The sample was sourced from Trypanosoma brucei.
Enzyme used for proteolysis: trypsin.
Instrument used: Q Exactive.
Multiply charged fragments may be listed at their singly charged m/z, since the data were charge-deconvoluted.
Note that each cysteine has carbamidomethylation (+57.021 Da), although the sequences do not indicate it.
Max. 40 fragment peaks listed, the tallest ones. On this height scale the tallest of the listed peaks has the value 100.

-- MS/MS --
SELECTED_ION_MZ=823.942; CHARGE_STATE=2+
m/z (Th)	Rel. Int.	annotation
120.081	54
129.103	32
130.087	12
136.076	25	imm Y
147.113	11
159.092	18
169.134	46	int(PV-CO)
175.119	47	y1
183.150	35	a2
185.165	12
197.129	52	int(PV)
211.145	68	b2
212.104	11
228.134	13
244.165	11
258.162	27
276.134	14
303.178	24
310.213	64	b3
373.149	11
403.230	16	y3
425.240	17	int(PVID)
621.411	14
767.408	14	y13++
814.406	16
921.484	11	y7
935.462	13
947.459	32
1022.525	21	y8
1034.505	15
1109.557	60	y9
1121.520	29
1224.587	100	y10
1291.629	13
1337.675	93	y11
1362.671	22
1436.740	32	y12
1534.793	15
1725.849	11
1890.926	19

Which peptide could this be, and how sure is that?
1) LPVIDSTNQYLLDR (prob. 99%)

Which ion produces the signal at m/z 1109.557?
What appears at m/z 1109.557 is y9, namely the last 9 residues (STNQYLLDR), charge 1+.

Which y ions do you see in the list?
y1, y3, y7, y8, y9, y10, y11, y12 and y13.

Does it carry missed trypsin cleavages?
The peptide contains none.